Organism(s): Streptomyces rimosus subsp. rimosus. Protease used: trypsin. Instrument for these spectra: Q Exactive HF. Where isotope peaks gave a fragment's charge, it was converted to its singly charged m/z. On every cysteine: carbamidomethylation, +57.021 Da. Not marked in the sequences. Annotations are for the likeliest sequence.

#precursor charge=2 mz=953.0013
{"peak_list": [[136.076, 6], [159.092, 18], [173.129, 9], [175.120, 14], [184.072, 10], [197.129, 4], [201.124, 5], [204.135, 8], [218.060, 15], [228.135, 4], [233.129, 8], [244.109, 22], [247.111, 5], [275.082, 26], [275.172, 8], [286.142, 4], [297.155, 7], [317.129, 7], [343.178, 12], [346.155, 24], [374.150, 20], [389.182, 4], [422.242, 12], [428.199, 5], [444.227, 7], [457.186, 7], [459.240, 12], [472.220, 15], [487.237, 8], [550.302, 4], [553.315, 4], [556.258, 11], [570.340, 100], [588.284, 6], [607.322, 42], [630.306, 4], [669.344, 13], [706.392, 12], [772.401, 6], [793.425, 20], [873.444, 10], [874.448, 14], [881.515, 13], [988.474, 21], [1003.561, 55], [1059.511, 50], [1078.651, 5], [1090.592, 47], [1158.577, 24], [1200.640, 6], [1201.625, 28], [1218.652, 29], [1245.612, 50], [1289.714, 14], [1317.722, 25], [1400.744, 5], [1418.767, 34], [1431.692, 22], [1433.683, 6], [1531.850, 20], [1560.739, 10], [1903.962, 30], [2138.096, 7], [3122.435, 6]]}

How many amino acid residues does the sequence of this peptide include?
Its length is 19 residues.

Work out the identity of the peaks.
173.129: internal TV-CO; 201.124: internal TV; 204.135: y2; 218.060: b2; 228.135: internal VQ; 275.082: b3; 275.172: y3; 317.129: internal CGV; 346.155: a4; 374.150: b4; 422.242: y4; 459.240: a5; 487.237: b5; 550.302: y5; 588.284: b6; 607.322: y6; 669.344: b7-H2O; 706.392: y7; 793.425: y8; 1003.561: y10; 1090.592: y11; 1200.640: y12-H2O; 1201.625: y12-NH3; 1218.652: y12; 1317.722: y13; 1418.767: y14; 1531.850: y15

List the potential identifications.
GCGVLTVQSPLSVGQFAGK 0.99

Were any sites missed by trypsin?
The peptide contains none.

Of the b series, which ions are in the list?
b2, b3, b4, b5 and b6.